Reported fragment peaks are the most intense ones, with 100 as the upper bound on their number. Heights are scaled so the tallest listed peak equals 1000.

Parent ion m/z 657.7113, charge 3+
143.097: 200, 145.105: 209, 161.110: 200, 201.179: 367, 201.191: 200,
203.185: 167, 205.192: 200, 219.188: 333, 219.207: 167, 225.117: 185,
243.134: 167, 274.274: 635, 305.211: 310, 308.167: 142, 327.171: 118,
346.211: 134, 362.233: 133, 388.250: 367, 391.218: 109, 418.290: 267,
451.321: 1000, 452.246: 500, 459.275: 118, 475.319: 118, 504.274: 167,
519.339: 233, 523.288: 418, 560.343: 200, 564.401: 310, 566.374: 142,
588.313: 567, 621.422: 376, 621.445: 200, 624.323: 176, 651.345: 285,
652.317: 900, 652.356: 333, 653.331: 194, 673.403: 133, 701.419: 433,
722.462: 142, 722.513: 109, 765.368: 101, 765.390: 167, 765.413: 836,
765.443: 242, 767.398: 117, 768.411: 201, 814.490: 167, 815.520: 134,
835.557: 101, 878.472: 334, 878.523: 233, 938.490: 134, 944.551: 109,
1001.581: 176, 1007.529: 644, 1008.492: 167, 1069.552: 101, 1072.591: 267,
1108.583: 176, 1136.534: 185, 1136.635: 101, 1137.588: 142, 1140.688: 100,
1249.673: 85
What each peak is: {"y1 +K[iTRAQ8plex]": 451.321, "y2 +L": 564.401, "y3 +G": 621.422, "y4 +T": 722.462, "y5 +L": 835.557, "y5(2+)": 418.290, "b1 +[iTRAQ8plex]-M[Oxidation]": 452.246, "b2 +A": 523.288, "b3 +E": 652.317, "b4 +L": 765.413, "b5 +I": 878.472, "b6 +E": 1007.529, "b8 +EL": 1249.673, "b4-CH4SO": 701.419, "b5-CH4SO": 814.490, "b7-CH4SO": 1072.591, "a3": 624.323, "intact tag": 305.211, "b3+i": 653.331}
Peptide call: [iTRAQ8plex]-M[Oxidation]AELIEELTGLK[iTRAQ8plex]
Certainty: 99%
Calculated monoisotopic mass: 1970.1219 Da | Precursor mass error: -5.0 ppm | Matched intensity: 45% | Cleavages seen: 11 of 11 | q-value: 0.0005 | Protein: UDP-N-acetyl-D-mannosamine dehydrogenase (TEU_08525, A0A097QV69) | Order not shown by the fragments: none

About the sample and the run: The origin of the sample is Thermococcus eurythermalis. Experimental condition: strain: A501; material: cells; medium: Thermococcales rich medium; time: mid-exponential phase; mixed conditions: pH 4, pH 7 (control), pH 9; genome: CP008887-CP008888. Proteins were subjected to digestion with trypsin. The instrument used was TripleTOF 5600.